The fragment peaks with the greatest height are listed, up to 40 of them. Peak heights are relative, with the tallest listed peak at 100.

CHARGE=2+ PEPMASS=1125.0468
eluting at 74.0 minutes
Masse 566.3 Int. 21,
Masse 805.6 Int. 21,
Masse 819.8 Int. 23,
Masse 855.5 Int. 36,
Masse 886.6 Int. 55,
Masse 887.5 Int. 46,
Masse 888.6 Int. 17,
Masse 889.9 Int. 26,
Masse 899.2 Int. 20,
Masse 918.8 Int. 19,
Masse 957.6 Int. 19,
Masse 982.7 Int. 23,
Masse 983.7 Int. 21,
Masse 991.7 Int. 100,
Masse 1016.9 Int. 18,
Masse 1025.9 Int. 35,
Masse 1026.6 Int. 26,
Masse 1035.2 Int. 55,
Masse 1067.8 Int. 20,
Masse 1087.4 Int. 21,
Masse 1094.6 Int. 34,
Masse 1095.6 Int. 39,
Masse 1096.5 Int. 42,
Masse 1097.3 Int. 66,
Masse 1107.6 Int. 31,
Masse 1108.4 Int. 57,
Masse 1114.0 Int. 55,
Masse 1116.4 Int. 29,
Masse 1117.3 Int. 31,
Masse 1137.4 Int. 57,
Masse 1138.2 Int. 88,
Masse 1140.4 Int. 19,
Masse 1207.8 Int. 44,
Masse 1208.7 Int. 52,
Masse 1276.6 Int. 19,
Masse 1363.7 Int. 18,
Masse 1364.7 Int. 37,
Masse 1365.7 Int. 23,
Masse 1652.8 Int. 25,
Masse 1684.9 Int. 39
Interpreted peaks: y13 1363.7; b6 886.6; b7 957.6; b8 1094.6; b9 1207.8; b13^2+ 819.8; b10-H2O 1276.6; p-H2O^2+ 1116.4
Ranked matches:
#1 [+229.1629]-LLEGEDAHLSSQQASGQSY (0.35)
Neutral mass: 2248.079 Da

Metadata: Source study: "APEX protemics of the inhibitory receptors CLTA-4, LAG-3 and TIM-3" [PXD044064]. The material is from Mus musculus. The sample: strain: CL4 TCR transgenic BALB/c; material: CD8+ cytotoxic T cells; medium: IL-2 medium; extract: streptavidin pull-down of APEX2 biotinylated proteins. Proteins were digested with trypsin. Instrument and fragmentation method: Orbitrap Fusion, CID. Fragment tolerance: 0.5 m/z.